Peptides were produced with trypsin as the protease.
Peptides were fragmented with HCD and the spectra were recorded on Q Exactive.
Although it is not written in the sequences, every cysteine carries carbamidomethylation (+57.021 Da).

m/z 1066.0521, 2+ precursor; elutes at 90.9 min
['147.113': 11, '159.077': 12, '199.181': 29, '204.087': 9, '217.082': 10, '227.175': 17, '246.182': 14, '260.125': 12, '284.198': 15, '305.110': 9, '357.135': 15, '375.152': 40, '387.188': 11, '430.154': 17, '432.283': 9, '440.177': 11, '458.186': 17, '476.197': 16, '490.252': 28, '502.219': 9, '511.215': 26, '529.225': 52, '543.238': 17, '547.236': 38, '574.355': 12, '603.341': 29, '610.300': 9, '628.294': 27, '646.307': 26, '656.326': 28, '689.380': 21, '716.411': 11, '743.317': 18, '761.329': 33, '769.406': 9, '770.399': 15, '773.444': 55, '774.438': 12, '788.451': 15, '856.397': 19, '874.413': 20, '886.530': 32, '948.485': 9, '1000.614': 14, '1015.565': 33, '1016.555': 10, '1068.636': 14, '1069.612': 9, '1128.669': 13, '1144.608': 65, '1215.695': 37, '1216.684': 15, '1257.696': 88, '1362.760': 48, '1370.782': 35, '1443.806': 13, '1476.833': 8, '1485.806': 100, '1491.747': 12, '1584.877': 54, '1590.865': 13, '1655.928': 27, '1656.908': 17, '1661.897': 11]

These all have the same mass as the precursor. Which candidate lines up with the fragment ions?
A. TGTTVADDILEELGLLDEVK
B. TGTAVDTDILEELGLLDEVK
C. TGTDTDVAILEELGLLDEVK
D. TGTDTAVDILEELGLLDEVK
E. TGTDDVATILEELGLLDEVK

Pick D, TGTDTAVDILEELGLLDEVK. Number of matched b and y ions: 17 for A, 17 for B, 18 for C, 22 for D and 16 for E.

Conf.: confident
Explained peaks:
1485.806 y13
1257.696 y11
1144.608 y10
773.444 y7
1584.877 y14
529.225 b6-H2O
375.152 b4
547.236 b6
1370.782 y12
1015.565 y9
761.329 b8
886.530 y8
199.181 int IL-CO
603.341 y5
490.252 y4
1655.928 y15
628.294 b7-H2O
646.307 b7
874.413 b9
856.397 b9-H2O
743.317 b8-H2O
227.175 int IL
458.186 b5-H2O
476.197 b5
357.135 b4-H2O
284.198 int LGL
246.182 y2
159.077 b2
260.125 b3
387.188 int DTAV
147.113 y1
716.411 y6
217.082 int TD